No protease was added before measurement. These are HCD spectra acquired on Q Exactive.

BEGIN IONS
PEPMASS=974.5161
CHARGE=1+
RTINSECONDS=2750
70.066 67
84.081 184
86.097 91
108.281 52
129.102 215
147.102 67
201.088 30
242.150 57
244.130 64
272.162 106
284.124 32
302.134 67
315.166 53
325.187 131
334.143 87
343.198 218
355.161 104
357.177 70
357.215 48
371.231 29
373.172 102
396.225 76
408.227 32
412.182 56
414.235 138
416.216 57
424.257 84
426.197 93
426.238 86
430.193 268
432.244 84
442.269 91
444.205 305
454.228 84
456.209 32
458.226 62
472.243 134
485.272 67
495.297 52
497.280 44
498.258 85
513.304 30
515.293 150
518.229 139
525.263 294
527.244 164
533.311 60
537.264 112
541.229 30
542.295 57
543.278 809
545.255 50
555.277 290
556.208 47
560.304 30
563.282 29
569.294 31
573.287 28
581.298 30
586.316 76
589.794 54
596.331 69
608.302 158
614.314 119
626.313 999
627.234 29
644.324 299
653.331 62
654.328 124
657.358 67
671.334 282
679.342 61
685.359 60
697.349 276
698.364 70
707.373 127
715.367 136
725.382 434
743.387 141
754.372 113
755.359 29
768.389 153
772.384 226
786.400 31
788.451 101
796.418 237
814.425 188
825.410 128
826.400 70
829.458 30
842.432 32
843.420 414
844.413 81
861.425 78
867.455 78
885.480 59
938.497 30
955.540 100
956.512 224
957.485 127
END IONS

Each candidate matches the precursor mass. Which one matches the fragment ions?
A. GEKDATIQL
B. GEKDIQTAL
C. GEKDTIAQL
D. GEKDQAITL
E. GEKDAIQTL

B, peptide GEKDIQTAL. Totals of matched b and y ions: 5 for A, 8 for B, 6 for C, 4 for D and 5 for E.

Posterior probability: 99%
Peaks accounted for: 543.278: b5, 843.420: b8, 525.263: b5-H2O, 671.334: b6, 430.193: b4, 772.384: b7, 956.512: p-H2O, 343.198: int(IQT), 84.081: Imm-K-NH3, 414.235: y4-H2O, 325.187: int(IQT-H2O), 825.410: b8-H2O, 957.485: p-NH3, 754.372: b7-H2O, 355.161: int(EKD-H2O), 373.172: int(EKD), 788.451: y7, 86.097: Imm-L/I, 432.244: y4, 357.177: int(DIQ), 826.400: b8-NH3, 485.272: int(KDIQ), 653.331: b6-H2O, 458.226: int(DIQT), 412.182: b4-H2O, 315.166: b3, 357.215: int(KDI), 755.359: b7-NH3